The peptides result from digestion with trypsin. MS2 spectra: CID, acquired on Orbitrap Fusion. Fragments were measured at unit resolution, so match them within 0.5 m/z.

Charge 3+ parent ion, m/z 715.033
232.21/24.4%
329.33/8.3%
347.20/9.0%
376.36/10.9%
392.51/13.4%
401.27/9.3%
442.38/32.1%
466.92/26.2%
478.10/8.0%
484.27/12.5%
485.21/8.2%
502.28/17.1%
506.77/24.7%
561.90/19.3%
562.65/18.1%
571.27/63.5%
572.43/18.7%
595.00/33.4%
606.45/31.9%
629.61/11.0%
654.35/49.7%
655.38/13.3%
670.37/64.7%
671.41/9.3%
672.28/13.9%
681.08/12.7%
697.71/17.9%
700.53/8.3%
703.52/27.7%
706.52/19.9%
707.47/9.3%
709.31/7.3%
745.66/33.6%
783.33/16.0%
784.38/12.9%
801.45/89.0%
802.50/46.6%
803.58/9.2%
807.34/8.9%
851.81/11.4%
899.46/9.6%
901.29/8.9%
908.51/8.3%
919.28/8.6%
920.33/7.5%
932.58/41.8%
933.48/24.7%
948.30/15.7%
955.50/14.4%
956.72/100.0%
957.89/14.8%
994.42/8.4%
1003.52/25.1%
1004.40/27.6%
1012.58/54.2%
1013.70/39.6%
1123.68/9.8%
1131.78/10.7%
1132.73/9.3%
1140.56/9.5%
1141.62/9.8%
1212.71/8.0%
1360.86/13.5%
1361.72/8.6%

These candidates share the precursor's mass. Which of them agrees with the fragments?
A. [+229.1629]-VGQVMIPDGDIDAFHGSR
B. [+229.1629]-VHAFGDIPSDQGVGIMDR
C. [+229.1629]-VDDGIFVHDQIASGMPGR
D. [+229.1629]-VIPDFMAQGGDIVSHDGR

Answer: D
Per candidate, the matched b and y ions number 3 for A, 3 for B, 4 for C and 26 for D.

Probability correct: 99%
Labelled peaks:
ion	m/z
y2	232.21
b1	329.33
y3	347.20
b2	442.38
y9^2+	478.10
y4	484.27
y10^2+	506.77
y5	571.27
y5 13C	572.43
b9^2+	595.00
y12^2+	606.45
b4	654.35
b4 13C	655.38
y6	670.37
y6 13C	671.41
b11^2+	681.08
prec-H2O^3+	709.31
y14^2+	745.66
y7	783.33
b5	801.45
b5 13C	802.50
y16^2+	851.81
b6	932.58
b6 13C	933.48
y9	955.50
b16^2+	956.72
b7	1003.52
y10	1012.58
y10 13C	1013.70
b8	1131.78
b8 13C	1132.73
y11	1140.56
b11	1360.86
b11 13C	1361.72